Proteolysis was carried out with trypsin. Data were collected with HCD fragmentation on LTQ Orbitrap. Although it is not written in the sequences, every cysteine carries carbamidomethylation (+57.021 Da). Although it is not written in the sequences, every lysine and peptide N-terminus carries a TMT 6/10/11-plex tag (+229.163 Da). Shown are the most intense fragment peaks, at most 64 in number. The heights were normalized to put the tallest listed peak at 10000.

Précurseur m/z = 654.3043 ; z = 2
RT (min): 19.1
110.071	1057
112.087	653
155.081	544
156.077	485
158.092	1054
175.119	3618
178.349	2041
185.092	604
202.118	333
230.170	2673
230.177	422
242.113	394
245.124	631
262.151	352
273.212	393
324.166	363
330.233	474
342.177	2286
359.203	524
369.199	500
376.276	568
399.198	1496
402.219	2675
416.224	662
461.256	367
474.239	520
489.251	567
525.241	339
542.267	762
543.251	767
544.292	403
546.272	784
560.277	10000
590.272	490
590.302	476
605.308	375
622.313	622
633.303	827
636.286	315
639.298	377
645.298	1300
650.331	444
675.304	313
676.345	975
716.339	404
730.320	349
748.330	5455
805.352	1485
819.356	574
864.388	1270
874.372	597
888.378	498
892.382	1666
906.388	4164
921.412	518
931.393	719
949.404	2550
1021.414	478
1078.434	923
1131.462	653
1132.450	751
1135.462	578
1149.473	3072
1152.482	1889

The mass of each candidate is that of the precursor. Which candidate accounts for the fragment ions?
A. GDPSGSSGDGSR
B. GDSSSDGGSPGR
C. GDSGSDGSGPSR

Option C: GDSGSDGSGPSR.

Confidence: very high, 99%
Matched peaks:
m/z 175.119: y1 +R
m/z 262.151: y2 +S
m/z 359.203: y3 +P
m/z 416.224: y4 +G
m/z 560.277: y6 +GS
m/z 675.304: y7 +D
m/z 819.356: y9 +GS
m/z 906.388: y10 +S
m/z 1021.414: y11 +D
m/z 402.219: b2 +GD
m/z 489.251: b3 +S
m/z 546.272: b4 +G
m/z 633.303: b5 +S
m/z 748.330: b6 +D
m/z 805.352: b7 +G
m/z 892.382: b8 +S
m/z 949.404: b9 +G
m/z 158.092: y1-NH3
m/z 245.124: y2-NH3
m/z 342.177: y3-NH3
m/z 399.198: y4-NH3
m/z 542.267: y6-H2O
m/z 543.251: y6-NH3
m/z 888.378: y10-H2O
m/z 730.320: b6-H2O
m/z 874.372: b8-H2O
m/z 931.393: b9-H2O
m/z 461.256: a3
m/z 605.308: a5
m/z 864.388: a8
m/z 921.412: a9
m/z 645.298: prec-H2O(2+)
m/z 155.081: internal GP
m/z 185.092: internal PS
m/z 242.113: internal SGP
m/z 112.087: imm R-NH3
m/z 230.170: whole tag